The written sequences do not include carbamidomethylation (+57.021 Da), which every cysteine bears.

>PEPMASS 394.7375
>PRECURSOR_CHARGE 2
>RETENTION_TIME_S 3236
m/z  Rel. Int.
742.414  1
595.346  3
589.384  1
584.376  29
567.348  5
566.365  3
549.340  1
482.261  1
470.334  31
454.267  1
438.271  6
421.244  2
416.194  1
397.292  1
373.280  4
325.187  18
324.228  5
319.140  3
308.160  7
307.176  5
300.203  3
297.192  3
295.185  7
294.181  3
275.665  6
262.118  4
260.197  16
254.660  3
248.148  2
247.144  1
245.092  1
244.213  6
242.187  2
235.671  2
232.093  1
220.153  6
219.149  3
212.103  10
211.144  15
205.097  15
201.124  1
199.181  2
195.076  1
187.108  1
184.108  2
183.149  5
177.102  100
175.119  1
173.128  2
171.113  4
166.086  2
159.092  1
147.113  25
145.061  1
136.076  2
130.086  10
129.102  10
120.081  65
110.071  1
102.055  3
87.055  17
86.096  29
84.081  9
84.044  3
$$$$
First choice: GFNPLIK
Match confidence: 0.99
PTMs: none
Formula: C38H61N9O9
Theoretical neutral mass: 787.4592 Da
Intensity explained: 82%
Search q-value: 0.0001
Protein: Ras guanine nucleotide exchange factor, putative (EHI_143100, C4MAJ3)
Protein's organism: Entamoeba histolytica
Residues the ladder does not order: G1-F2
Marked peaks: 84.081: imm(K-NH3), 86.096: imm(L/I), 87.055: imm(N), 120.081: imm(F), 129.102: y1-H2O, 130.086: y1-NH3, 147.113: y1, 177.102: a2, 183.149: int PL-CO, 184.108: int NP-CO, 205.097: b2, 211.144: int PL, 212.103: int NP, 235.671: y4^2, 242.187: y2-H2O, 260.197: y2, 262.118: int FN, 319.140: b3, 324.228: int PLI, 325.187: int NPL, 373.280: y3, 416.194: b4, 438.271: int NPLI, 470.334: y4, 567.348: y5-NH3, 584.376: y5

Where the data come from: Derived from Entamoeba histolytica HM-1:IMSS. Sample details: strain: HM-1:IMSS; material: trophozoites; genotype: HA-EhRacM overexpression; treatment: DSP crosslinking; medium: BIS medium; extract: anti-HA co-immunoprecipitation eluate. Enzymatic digestion was performed using trypsin. Acquired on Orbitrap Fusion Lumos.